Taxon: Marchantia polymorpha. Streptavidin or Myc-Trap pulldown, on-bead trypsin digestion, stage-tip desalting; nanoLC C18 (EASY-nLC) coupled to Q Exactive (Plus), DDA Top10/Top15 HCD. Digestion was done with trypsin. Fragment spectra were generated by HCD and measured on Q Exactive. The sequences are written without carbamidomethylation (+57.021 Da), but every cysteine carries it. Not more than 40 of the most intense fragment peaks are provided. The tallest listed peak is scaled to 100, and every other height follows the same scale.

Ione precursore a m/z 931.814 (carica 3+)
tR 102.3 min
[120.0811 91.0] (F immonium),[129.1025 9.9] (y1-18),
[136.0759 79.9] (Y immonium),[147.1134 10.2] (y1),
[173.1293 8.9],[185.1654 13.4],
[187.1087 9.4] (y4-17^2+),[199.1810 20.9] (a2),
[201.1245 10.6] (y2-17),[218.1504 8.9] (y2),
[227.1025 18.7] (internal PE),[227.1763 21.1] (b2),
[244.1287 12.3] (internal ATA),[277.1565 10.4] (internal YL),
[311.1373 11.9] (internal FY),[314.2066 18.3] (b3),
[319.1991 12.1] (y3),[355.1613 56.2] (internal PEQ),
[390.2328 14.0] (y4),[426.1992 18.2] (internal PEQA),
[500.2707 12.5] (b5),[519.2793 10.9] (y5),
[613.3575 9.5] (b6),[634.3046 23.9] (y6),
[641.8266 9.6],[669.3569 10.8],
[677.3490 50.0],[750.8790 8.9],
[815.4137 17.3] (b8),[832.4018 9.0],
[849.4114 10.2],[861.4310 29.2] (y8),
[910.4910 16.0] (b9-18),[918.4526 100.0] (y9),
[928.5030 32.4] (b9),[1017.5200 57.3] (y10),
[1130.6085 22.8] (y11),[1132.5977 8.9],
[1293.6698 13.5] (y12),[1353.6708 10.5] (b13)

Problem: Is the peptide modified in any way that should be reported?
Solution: Modifications to report: none.

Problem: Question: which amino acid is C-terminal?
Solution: Lysine, written K.

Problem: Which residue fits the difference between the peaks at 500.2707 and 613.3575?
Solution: Gap of 113.0868 observed, consistent with residue mass 113.0841 for leucine or isoleucine (L/I).

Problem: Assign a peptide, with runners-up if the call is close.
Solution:
* ILSGELDSLPEQAFYLVGNIDEATAK 99%

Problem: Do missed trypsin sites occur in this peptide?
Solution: Missed cleavages: none.

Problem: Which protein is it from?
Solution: ATP synthase subunit beta, chloroplastic (atpB, P06284), residues 459 to 484.

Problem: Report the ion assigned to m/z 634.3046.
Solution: You are looking at y6 at m/z 634.3046, which corresponds to the last 6 residues (DEATAK), charge 1+.